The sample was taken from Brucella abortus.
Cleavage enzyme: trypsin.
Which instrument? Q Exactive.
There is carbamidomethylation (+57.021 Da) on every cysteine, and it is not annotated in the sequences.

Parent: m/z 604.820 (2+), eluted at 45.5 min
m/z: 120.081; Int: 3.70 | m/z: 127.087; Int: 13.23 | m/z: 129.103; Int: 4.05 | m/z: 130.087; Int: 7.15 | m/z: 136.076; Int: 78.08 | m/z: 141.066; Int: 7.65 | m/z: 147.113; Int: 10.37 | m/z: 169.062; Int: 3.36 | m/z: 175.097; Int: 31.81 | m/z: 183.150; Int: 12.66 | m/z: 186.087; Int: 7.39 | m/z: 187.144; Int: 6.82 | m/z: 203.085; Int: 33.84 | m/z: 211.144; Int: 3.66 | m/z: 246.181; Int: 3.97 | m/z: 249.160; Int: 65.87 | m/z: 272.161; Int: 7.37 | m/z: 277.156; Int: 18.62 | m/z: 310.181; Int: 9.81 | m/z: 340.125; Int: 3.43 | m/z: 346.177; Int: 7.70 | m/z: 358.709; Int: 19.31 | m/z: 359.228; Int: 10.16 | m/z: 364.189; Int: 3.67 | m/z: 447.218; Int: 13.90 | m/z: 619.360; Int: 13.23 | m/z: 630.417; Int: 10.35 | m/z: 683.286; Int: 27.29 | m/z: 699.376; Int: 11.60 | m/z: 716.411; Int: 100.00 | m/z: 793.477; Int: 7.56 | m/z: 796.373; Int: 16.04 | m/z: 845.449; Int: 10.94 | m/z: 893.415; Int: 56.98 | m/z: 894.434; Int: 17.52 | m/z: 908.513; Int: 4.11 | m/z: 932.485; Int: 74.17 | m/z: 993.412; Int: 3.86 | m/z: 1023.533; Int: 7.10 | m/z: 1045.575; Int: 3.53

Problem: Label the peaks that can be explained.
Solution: imm Y = 136.076 | int(PL-CO) = 183.150 | int(PL) = 211.144 | a2 = 249.160 | b2 = 277.156 | y5++ = 310.181 | b3-H2O = 346.177 | y6++ = 358.709 | b3 = 364.189 | y5 = 619.360 | y6-NH3 = 699.376 | y6 = 716.411 | y7 = 845.449 | y8 = 932.485 | y9 = 1045.575

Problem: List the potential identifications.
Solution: YLSEPPLAYR [confident]

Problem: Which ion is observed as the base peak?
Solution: The signal at m/z 716.411 corresponds to y6, namely the last 6 residues (PPLAYR), charge 1+.

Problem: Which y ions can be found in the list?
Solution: y5, y6, y7, y8 and y9.

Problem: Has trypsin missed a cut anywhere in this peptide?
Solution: No site was missed.

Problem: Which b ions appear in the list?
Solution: b2 and b3.